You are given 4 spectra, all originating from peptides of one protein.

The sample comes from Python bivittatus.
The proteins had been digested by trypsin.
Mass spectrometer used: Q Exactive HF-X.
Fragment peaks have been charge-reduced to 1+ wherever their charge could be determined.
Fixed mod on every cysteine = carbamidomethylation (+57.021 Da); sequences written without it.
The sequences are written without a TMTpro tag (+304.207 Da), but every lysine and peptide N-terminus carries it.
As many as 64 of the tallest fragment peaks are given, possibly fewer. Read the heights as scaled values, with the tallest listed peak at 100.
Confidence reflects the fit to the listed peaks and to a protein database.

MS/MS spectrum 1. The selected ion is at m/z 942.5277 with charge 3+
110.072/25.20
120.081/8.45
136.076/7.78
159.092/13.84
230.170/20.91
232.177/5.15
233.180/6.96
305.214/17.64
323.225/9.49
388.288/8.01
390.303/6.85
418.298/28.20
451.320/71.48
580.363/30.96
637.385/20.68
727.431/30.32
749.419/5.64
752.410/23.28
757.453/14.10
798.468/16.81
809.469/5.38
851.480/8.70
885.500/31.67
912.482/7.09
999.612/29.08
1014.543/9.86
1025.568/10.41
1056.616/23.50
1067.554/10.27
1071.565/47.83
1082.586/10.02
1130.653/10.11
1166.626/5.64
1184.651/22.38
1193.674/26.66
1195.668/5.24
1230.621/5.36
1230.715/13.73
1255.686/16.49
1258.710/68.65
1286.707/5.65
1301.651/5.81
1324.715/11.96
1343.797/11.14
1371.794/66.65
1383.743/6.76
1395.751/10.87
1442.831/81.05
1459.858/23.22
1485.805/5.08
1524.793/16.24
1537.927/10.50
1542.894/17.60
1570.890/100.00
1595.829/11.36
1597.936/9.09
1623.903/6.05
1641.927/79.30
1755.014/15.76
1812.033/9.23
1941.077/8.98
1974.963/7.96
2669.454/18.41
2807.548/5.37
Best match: KFDMQLAQALGESAFEK
Certainty: near certain
Peak labels:
110.072/25.20 "?"
120.081/8.45 "imm F"
136.076/7.78 "?"
159.092/13.84 "?"
230.170/20.91 "?"
232.177/5.15 "?"
233.180/6.96 "?"
305.214/17.64 "intact tag"
323.225/9.49 "?"
388.288/8.01 "?"
390.303/6.85 "?"
418.298/28.20 "?"
451.320/71.48 "y1"
580.363/30.96 "y2"
637.385/20.68 "?"
727.431/30.32 "y3"
749.419/5.64 "?"
752.410/23.28 "?"
757.453/14.10 "?"
798.468/16.81 "y4"
809.469/5.38 "?"
851.480/8.70 "?"
885.500/31.67 "y5"
912.482/7.09 "?"
999.612/29.08 "b3"
1014.543/9.86 "y6"
1025.568/10.41 "?"
1056.616/23.50 "?"
1067.554/10.27 "?"
1071.565/47.83 "y7"
1082.586/10.02 "?"
1130.653/10.11 "b4"
1166.626/5.64 "?"
1184.651/22.38 "y8"
1193.674/26.66 "?"
1195.668/5.24 "?"
1230.621/5.36 "?"
1230.715/13.73 "a5"
1255.686/16.49 "y9"
1258.710/68.65 "b5"
1286.707/5.65 "?"
1301.651/5.81 "?"
1324.715/11.96 "?"
1343.797/11.14 "a6"
1371.794/66.65 "b6"
1383.743/6.76 "y10"
1395.751/10.87 "?"
1442.831/81.05 "b7"
1459.858/23.22 "?"
1485.805/5.08 "?"
1524.793/16.24 "?"
1537.927/10.50 "?"
1542.894/17.60 "a8"
1570.890/100.00 "b8"
1595.829/11.36 "?"
1597.936/9.09 "?"
1623.903/6.05 "?"
1641.927/79.30 "b9"
1755.014/15.76 "b10"
1812.033/9.23 "b11"
1941.077/8.98 "b12"
1974.963/7.96 "?"
2669.454/18.41 "?"
2807.548/5.37 "?"

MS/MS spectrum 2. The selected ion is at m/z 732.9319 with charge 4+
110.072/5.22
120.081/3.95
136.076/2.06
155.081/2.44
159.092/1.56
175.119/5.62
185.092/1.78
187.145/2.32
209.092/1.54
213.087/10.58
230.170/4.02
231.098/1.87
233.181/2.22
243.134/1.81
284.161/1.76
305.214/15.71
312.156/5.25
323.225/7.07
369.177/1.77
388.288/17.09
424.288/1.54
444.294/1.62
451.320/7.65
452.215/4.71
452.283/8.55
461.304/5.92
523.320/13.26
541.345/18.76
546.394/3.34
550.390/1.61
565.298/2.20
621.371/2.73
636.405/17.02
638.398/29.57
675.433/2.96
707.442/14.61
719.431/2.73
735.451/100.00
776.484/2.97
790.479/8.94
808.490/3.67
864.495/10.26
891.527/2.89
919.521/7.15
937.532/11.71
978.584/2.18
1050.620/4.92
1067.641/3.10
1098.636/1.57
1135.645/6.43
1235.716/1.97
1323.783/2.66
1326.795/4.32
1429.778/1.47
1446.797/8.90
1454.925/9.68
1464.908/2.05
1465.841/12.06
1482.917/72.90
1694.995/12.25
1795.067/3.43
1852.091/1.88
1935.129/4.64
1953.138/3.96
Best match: FALATELKPDVGTLEPPPGIVR
Certainty: near certain
Peak labels:
110.072/5.22 "?"
120.081/3.95 "imm F"
136.076/2.06 "?"
155.081/2.44 "PG internal"
159.092/1.56 "?"
175.119/5.62 "y1"
185.092/1.78 "PD-CO internal"
187.145/2.32 "?"
209.092/1.54 "?"
213.087/10.58 "PD internal"
230.170/4.02 "?"
231.098/1.87 "TE internal"
233.181/2.22 "?"
243.134/1.81 "EL internal"
284.161/1.76 "?"
305.214/15.71 "intact tag"
312.156/5.25 "PDV internal"
323.225/7.07 "?"
369.177/1.77 "PDVG internal"
388.288/17.09 "?"
424.288/1.54 "a1"
444.294/1.62 "y4"
451.320/7.65 "?"
452.215/4.71 "?"
452.283/8.55 "b1"
461.304/5.92 "?"
523.320/13.26 "b2"
541.345/18.76 "y5"
546.394/3.34 "LK internal"
550.390/1.61 "?"
565.298/2.20 "?"
621.371/2.73 "y6-NH3"
636.405/17.02 "b3"
638.398/29.57 "y6"
675.433/2.96 "ELK internal"
707.442/14.61 "b4"
719.431/2.73 "?"
735.451/100.00 "y7"
776.484/2.97 "TELK internal"
790.479/8.94 "?"
808.490/3.67 "b5"
864.495/10.26 "y8"
891.527/2.89 "?"
919.521/7.15 "b6-H2O"
937.532/11.71 "b6"
978.584/2.18 "?"
1050.620/4.92 "b7"
1067.641/3.10 "?"
1098.636/1.57 "?"
1135.645/6.43 "y11"
1235.716/1.97 "?"
1323.783/2.66 "?"
1326.795/4.32 "?"
1429.778/1.47 "y14-NH3"
1446.797/8.90 "y14"
1454.925/9.68 "a8"
1464.908/2.05 "b8-H2O"
1465.841/12.06 "?"
1482.917/72.90 "b8"
1694.995/12.25 "b10"
1795.067/3.43 "?"
1852.091/1.88 "?"
1935.129/4.64 "?"
1953.138/3.96 "?"

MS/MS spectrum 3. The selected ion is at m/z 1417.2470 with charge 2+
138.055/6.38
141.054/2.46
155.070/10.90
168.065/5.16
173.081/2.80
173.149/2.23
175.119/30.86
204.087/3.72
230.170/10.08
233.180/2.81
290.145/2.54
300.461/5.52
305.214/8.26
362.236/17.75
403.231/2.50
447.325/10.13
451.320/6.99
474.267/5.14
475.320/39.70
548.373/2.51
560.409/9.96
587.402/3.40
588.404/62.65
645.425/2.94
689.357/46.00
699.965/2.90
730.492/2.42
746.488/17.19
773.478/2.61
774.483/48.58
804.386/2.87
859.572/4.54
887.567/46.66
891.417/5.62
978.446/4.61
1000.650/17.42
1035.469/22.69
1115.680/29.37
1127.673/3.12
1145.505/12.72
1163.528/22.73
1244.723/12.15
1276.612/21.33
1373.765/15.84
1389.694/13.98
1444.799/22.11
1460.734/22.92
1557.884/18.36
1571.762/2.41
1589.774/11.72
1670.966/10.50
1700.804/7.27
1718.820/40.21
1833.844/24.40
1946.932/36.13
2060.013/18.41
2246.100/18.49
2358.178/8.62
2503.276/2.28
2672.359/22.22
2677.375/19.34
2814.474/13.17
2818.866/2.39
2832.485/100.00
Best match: GLLWILDEEALIQGSSDSQALDR
Certainty: near certain
Peak labels:
138.055/6.38 "?"
141.054/2.46 "?"
155.070/10.90 "?"
168.065/5.16 "?"
173.081/2.80 "?"
173.149/2.23 "?"
175.119/30.86 "y1"
204.087/3.72 "?"
230.170/10.08 "?"
233.180/2.81 "?"
290.145/2.54 "y2"
300.461/5.52 "?"
305.214/8.26 "intact tag"
362.236/17.75 "b1"
403.231/2.50 "y3"
447.325/10.13 "a2"
451.320/6.99 "?"
474.267/5.14 "y4"
475.320/39.70 "b2"
548.373/2.51 "?"
560.409/9.96 "a3"
587.402/3.40 "?"
588.404/62.65 "b3"
645.425/2.94 "?"
689.357/46.00 "y6"
699.965/2.90 "?"
730.492/2.42 "?"
746.488/17.19 "a4"
773.478/2.61 "?"
774.483/48.58 "b4"
804.386/2.87 "y7"
859.572/4.54 "a5"
887.567/46.66 "b5"
891.417/5.62 "y8"
978.446/4.61 "y9"
1000.650/17.42 "b6"
1035.469/22.69 "y10"
1115.680/29.37 "b7"
1127.673/3.12 "?"
1145.505/12.72 "?"
1163.528/22.73 "y11"
1244.723/12.15 "b8"
1276.612/21.33 "y12"
1373.765/15.84 "b9"
1389.694/13.98 "y13"
1444.799/22.11 "b10"
1460.734/22.92 "y14"
1557.884/18.36 "b11"
1571.762/2.41 "y15-H2O"
1589.774/11.72 "y15"
1670.966/10.50 "b12"
1700.804/7.27 "y16-H2O"
1718.820/40.21 "y16"
1833.844/24.40 "y17"
1946.932/36.13 "y18"
2060.013/18.41 "y19"
2246.100/18.49 "y20"
2358.178/8.62 "?"
2503.276/2.28 "?"
2672.359/22.22 "?"
2677.375/19.34 "?"
2814.474/13.17 "?"
2818.866/2.39 "?"
2832.485/100.00 "?"

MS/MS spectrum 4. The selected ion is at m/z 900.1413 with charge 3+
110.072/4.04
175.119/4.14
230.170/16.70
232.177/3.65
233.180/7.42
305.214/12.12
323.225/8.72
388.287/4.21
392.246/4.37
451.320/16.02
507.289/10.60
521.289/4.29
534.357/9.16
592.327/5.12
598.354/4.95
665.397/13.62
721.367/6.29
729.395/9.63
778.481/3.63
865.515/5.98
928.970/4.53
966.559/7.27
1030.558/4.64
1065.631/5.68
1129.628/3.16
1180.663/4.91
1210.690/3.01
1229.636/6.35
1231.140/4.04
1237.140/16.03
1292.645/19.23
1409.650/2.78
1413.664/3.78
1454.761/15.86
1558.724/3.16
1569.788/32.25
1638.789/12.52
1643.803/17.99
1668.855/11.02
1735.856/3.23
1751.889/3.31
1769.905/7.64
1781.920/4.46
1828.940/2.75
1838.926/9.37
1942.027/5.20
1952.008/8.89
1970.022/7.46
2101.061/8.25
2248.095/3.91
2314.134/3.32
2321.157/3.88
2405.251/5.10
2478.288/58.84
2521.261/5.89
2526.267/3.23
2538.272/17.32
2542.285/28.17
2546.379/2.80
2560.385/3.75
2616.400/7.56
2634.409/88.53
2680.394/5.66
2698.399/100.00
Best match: SEAEGKEDDVTSIMM(+15.99)K
Certainty: near certain
Peak labels:
110.072/4.04 "?"
175.119/4.14 "?"
230.170/16.70 "?"
232.177/3.65 "?"
233.180/7.42 "?"
305.214/12.12 "intact tag"
323.225/8.72 "?"
388.287/4.21 "?"
392.246/4.37 "b1"
451.320/16.02 "y1"
507.289/10.60 "?"
521.289/4.29 "b2"
534.357/9.16 "y2-CH4SO"
592.327/5.12 "b3"
598.354/4.95 "y2"
665.397/13.62 "y3-CH4SO"
721.367/6.29 "b4"
729.395/9.63 "y3"
778.481/3.63 "y4-CH4SO"
865.515/5.98 "y5-CH4SO"
928.970/4.53 "b12(2+)"
966.559/7.27 "y6-CH4SO"
1030.558/4.64 "y6"
1065.631/5.68 "y7-CH4SO"
1129.628/3.16 "y7"
1180.663/4.91 "y8-CH4SO"
1210.690/3.01 "b6"
1229.636/6.35 "?"
1231.140/4.04 "?"
1237.140/16.03 "?"
1292.645/19.23 "?"
1409.650/2.78 "?"
1413.664/3.78 "?"
1454.761/15.86 "b8"
1558.724/3.16 "?"
1569.788/32.25 "b9"
1638.789/12.52 "?"
1643.803/17.99 "?"
1668.855/11.02 "b10"
1735.856/3.23 "?"
1751.889/3.31 "b11-H2O"
1769.905/7.64 "b11"
1781.920/4.46 "?"
1828.940/2.75 "?"
1838.926/9.37 "b12-H2O"
1942.027/5.20 "a13"
1952.008/8.89 "b13-H2O"
1970.022/7.46 "b13"
2101.061/8.25 "b14"
2248.095/3.91 "b15"
2314.134/3.32 "?"
2321.157/3.88 "?"
2405.251/5.10 "?"
2478.288/58.84 "?"
2521.261/5.89 "?"
2526.267/3.23 "?"
2538.272/17.32 "?"
2542.285/28.17 "?"
2546.379/2.80 "?"
2560.385/3.75 "?"
2616.400/7.56 "?"
2634.409/88.53 "?"
2680.394/5.66 "?"
2698.399/100.00 "prec"

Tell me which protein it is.
Unconventional myosin-XVIIIb (MYO18B, A0A9F3QTZ1).